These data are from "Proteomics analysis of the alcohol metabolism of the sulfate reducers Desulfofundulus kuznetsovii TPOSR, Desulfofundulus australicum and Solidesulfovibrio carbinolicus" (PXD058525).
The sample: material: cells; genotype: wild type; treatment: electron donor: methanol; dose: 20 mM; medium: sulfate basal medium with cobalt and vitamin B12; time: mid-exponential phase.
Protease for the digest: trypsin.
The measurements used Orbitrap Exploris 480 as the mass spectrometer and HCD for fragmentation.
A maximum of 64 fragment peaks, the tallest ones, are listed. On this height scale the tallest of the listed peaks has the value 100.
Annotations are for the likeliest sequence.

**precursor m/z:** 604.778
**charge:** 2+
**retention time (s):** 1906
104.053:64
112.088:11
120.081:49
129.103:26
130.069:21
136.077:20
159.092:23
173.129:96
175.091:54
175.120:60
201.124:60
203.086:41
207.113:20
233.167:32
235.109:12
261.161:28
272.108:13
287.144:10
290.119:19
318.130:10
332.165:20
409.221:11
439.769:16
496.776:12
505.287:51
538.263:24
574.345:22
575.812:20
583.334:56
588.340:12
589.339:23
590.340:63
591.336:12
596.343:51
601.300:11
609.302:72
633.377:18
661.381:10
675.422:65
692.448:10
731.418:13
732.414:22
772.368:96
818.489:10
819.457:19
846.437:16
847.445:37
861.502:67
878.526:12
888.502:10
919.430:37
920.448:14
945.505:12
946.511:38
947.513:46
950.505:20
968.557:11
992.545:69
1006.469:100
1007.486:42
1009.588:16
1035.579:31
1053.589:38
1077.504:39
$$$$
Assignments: 175.120 y1, 409.221 y3, 538.263 y4, 609.302 y5, 772.368 y6, 919.430 y7, 1006.469 y8, 1077.504 y9, 203.086 b2, 290.119 b3, 272.108 b3-H2O, 175.091 a2, 104.053 immonium M, 112.088 immonium R-NH3, 120.081 immonium F, 136.077 immonium Y
Best hit: MASFYAEFSR
Confidence: high
Modifications: none | Molecular formula: C55H77N13O16S | Monoisotopic mass: 1207.5332 Da | Share of listed intensity explained: 34% | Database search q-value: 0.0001 | Observed mass: 1207.541 Da | Order not fixed by the main ion series: F8-S9